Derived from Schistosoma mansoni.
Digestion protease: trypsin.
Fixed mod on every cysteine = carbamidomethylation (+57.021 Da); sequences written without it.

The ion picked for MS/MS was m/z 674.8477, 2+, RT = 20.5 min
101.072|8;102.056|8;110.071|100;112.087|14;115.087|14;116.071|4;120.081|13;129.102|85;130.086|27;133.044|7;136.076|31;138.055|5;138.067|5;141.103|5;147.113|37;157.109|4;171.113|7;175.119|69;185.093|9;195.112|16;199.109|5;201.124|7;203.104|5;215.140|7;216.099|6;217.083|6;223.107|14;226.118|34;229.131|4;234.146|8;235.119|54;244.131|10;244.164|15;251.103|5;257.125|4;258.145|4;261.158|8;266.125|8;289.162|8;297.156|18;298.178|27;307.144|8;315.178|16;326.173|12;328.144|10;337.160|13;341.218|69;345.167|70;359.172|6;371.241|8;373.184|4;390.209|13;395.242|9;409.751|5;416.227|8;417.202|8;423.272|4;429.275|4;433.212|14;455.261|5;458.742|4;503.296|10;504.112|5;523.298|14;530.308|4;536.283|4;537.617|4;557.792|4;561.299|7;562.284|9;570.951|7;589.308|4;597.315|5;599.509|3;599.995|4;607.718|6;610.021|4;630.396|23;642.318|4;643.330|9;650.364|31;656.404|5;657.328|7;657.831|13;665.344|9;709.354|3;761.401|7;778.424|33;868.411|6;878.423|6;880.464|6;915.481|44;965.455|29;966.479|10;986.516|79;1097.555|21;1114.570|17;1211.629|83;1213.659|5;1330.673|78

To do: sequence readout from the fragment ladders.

The neutral mass of the precursor (m/z 674.8477, 2+) is 1347.681 Da.

y-ion series, C-terminus onward, starting at 19.018 (water plus a proton):
y1 175.119: +156.101 = R
y(n) 289.162: +114.043 = maybe N, or G + G
y(n) 390.209: +101.047 = T
y(n) 503.296: +113.087 = L/I
y(n) 650.364: +147.068 = F
y(n) 778.424: +128.060 = Q
y(n) 915.481: +137.057 = H
y(n) 986.516: +71.035 = A
y(n) 1114.570: +128.054 = Q
y(n) 1211.629: +97.059 = P
Remainder from the last y ion to MH+: 137.06 = H

Sequence with mass gaps: HPQAHQFLT(114.043 Da)R. L stands for leucine or isoleucine, which have the same mass.

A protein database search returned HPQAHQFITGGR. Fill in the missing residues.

114.043: GG, 114.043 by calculation
The peptide's calculated mass is 1347.680 Da.

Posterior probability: 99%
Peak assignments: y1 = 175.119 | y3 = 289.162 | y4 = 390.209 | y5 = 503.296 | y6 = 650.364 | y7 = 778.424 | y8 = 915.481 | y9 = 986.516 | y10 = 1114.570 | y10^2 = 557.792 | y11 = 1211.629 | b2 = 235.119 | y1-H2O = 157.109 | y4-NH3 = 373.184 | y7-NH3 = 761.401 | y10-NH3 = 1097.555 | y11-H2O^2 = 597.315 | b3-H2O = 345.167 | int. IT = 215.140 | int. TGG = 216.099 | int. PQ = 226.118 | int. FI = 261.158 | int. HQ = 266.125 | int. PQA = 297.156 | int. QAH = 337.160 | imm. Q = 101.072 | imm. H = 110.071 | imm. R-NH3 = 112.087 | imm. F = 120.081